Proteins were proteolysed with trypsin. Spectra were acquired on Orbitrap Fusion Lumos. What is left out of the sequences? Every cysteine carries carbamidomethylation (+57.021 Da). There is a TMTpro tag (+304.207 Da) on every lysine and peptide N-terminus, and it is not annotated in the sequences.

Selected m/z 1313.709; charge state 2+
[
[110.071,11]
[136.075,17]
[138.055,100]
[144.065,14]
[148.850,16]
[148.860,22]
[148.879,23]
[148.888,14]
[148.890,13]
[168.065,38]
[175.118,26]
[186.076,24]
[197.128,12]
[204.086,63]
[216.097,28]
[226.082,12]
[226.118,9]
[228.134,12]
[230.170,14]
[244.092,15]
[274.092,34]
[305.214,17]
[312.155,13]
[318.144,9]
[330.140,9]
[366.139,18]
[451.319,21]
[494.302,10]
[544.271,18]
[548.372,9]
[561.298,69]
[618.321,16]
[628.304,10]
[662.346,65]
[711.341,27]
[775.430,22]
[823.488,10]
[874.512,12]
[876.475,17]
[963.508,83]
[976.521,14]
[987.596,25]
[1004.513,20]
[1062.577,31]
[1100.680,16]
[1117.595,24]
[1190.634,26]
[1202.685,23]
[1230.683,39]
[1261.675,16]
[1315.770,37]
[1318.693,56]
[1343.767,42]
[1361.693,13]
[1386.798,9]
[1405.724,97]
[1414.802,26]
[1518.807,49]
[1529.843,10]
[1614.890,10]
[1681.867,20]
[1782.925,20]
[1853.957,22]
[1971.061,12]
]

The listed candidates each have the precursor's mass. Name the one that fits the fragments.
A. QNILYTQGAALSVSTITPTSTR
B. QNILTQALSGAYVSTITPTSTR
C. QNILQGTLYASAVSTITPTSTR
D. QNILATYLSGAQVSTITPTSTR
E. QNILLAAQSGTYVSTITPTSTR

It's D: QNILATYLSGAQVSTITPTSTR.

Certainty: 90%
Peak labels: y1+ (175.118); y5+ (561.298); y6+ (662.346); y7+ (775.430); y8+ (876.475); y9+ (963.508); y10+ (1062.577); y11+ (1190.634); y12+ (1261.675); y13+ (1318.693); y14+ (1405.724); y15+ (1518.807); y16+ (1681.867); y17+ (1782.925); y18+ (1853.957); y5-NH3+ (544.271); int SGA (216.097); int NI (228.134); imm Y (136.075); cleaved tag (305.214)